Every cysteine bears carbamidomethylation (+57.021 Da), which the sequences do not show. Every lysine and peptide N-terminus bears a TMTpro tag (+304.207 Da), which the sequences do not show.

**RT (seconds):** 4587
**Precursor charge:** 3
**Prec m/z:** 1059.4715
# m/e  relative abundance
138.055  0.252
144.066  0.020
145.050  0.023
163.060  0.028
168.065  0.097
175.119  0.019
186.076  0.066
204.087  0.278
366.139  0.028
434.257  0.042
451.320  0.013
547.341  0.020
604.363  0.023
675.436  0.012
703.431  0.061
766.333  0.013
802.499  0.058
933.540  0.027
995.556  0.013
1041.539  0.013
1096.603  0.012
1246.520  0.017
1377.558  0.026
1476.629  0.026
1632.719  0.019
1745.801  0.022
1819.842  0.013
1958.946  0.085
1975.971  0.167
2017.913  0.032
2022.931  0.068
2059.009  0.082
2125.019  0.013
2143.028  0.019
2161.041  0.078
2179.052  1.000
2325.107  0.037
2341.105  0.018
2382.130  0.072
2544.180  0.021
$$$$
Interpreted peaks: {"oxonium HexNAc fragment": 138.055, "oxonium HexNAc fragment": 144.066, "oxonium HexNAc-2H2O": 168.065, "y1+": 175.119, "oxonium HexNAc-H2O": 186.076, "oxonium HexNAc": 204.087, "oxonium HexHexNAc": 366.139, "b1+": 434.257, "b2+": 547.341, "b3+": 604.363, "a4+": 675.436, "b4+": 703.431, "y6+": 766.333, "b5+": 802.499, "b6+": 933.540, "b7+": 1096.603, "Y0+": 1975.971, "Y1+": 2179.052, "Y1+Fuc+": 2325.107, "Y2+": 2382.130, "Y3+": 2544.180}
Suggested sequence: ELGVVMYN[Glycan:HexNAc2Hex4Fuc1]CSCLAR
Estimated probability: 90%
Could also be: none found
Mods: an N-glycan of composition HexNAc2Hex4Fuc1 on N8
Theoretical neutral mass: 3175.3930 Da
Share of listed intensity explained: 79%
Bond coverage: 9 of 13
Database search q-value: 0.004
Protein match: 5'-3' exonuclease PLD3 (Pld3, Q5FVH2)
Taxon: Rattus norvegicus
Neutral mass: 3175.393 Da
Order not fixed by the main ion series: C9-A13

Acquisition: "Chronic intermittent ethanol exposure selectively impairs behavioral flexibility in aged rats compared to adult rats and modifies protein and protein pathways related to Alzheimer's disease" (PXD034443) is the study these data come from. The sample analysed here came from Rattus norvegicus. Recorded for this sample: material: hippocampus; time: young adult (8 weeks old at start); tmt mix: ethanol gavage and water gavage rats; fraction: 1. Peptides were produced with trypsin as the protease. Data acquired on Q Exactive HF.